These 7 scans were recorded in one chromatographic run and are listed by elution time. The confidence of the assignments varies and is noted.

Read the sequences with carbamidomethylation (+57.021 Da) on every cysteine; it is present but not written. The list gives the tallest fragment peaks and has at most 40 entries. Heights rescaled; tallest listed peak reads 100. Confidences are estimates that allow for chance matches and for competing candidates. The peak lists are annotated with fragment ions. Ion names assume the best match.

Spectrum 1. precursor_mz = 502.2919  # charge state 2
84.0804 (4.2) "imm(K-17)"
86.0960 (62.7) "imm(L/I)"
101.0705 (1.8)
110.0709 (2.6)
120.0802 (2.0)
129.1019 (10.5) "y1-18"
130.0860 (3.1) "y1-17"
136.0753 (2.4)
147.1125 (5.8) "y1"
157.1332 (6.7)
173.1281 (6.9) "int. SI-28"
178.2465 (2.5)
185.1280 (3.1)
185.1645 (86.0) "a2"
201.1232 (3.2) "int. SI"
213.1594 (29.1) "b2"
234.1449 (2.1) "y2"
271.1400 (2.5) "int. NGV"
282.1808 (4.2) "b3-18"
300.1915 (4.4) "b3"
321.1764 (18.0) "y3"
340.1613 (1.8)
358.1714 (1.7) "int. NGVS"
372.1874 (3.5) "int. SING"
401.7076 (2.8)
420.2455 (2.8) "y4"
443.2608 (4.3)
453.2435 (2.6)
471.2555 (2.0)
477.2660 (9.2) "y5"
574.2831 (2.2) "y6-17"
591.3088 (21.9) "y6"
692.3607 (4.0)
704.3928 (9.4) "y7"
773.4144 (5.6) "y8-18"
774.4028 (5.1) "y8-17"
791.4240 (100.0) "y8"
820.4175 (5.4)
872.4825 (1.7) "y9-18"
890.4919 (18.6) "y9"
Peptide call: IVSINGVSSK
Estimated confidence: 99%
Precursor error: -1.7 ppm

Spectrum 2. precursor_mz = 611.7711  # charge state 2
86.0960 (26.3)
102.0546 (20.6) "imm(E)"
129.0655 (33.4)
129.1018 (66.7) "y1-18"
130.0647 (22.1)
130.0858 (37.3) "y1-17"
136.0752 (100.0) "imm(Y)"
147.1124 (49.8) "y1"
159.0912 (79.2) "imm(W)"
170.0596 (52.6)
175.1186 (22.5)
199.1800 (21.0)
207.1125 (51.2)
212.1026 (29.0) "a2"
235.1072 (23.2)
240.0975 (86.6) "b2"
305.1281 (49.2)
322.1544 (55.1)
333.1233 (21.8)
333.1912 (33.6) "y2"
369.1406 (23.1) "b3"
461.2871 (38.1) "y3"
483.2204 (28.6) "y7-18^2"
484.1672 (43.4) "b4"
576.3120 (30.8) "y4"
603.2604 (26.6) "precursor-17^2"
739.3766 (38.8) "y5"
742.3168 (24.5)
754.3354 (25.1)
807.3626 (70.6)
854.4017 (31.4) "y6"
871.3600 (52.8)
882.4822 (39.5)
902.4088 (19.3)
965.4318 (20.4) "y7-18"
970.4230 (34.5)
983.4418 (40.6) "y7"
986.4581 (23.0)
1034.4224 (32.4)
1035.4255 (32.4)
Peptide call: [-17.0265]-QQEDYDKWK
Estimated confidence: 99%
Precursor error: -2.1 ppm

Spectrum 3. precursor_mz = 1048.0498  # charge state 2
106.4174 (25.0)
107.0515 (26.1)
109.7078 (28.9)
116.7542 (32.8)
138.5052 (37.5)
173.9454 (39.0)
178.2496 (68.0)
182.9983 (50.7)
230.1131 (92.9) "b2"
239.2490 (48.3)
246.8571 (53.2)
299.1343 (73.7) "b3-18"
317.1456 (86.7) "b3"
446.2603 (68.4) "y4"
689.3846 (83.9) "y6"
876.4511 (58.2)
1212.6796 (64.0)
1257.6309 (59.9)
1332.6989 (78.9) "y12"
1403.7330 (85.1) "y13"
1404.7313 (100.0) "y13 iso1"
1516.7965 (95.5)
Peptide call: TQSVYLASEIKADKDGEIK
Estimated confidence: 90%
Precursor error: +0.3 ppm

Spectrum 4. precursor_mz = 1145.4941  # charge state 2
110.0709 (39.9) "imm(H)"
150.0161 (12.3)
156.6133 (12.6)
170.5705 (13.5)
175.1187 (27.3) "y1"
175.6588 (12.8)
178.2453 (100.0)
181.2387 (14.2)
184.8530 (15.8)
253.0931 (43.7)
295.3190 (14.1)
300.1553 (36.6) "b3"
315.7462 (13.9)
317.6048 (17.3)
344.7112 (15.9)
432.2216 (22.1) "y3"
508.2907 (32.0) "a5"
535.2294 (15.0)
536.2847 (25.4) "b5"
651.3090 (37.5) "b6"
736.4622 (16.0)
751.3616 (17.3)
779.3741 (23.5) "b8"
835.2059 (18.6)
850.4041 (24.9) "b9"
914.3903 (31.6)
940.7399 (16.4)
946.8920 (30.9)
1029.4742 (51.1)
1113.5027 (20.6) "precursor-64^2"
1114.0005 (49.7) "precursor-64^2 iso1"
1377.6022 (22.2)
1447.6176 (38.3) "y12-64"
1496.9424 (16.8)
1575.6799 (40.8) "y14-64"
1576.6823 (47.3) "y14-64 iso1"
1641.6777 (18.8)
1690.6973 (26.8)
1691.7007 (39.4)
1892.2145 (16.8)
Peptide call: IGEVHDGAATM[+15.9949]DWMAQEQER
Estimated confidence: 50%
Lower-ranked matches: IGEVHDGAATMDWM[+15.9949]AQEQER - 40%
Localization is not certain.
Taxon: Prevotella intermedia

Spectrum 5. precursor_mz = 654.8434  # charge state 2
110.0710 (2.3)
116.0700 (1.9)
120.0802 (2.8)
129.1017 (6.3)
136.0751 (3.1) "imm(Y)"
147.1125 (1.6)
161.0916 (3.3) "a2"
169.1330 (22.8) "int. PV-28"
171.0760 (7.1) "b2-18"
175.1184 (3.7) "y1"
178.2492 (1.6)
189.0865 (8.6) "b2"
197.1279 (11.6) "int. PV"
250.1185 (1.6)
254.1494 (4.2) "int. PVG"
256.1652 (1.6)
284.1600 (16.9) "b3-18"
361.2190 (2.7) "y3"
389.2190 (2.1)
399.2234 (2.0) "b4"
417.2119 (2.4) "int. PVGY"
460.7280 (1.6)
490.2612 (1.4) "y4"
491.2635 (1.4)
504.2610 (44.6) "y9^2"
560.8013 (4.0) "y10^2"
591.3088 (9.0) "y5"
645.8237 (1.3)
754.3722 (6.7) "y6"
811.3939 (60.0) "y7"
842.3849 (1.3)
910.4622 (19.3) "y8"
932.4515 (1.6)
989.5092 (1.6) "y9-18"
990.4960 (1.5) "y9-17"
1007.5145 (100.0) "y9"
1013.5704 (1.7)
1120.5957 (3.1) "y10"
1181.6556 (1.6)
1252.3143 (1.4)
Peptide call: STIPVGYTESVR
Estimated confidence: 99%
Precursor error: +0.1 ppm

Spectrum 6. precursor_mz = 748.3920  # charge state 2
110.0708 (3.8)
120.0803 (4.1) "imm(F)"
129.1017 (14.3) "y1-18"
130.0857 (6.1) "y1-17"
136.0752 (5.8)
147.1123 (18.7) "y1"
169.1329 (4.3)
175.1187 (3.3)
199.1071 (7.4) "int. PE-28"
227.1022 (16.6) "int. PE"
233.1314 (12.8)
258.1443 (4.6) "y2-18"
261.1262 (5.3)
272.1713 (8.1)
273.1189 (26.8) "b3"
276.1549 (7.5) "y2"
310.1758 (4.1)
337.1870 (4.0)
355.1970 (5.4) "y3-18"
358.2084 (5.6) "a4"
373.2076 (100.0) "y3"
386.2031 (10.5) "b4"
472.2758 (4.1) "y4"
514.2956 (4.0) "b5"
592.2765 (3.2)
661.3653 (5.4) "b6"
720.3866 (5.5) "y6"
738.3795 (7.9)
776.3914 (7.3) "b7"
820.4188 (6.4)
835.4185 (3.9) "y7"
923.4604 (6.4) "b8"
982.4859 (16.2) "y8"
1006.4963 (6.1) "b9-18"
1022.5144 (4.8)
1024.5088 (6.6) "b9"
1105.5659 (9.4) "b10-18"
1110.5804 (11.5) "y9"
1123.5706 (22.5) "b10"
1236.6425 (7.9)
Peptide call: TGNLKFDFTVPEK
Estimated confidence: 99%
Precursor error: -1.6 ppm

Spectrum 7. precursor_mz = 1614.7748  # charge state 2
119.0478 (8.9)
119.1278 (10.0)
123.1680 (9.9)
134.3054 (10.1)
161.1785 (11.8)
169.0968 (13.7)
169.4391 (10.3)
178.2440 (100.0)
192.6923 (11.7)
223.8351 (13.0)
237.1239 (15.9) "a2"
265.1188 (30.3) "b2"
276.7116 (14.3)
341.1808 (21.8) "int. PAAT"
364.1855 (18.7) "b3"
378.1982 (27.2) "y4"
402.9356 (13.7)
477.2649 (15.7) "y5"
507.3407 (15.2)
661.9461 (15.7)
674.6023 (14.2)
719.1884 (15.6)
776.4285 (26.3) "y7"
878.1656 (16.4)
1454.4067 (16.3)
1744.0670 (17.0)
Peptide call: TYVYPAATPSGYFAATADSQNYIWIVSGSK
Estimated confidence: 60%

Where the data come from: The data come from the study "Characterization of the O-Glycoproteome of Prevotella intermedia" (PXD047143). The sample under study is from Prevotella intermedia ATCC 25611 = DSM 20706. Conditions of this sample: strain: ATCC 25611. Protein cleavage by trypsin. Recorded on Orbitrap Fusion Lumos.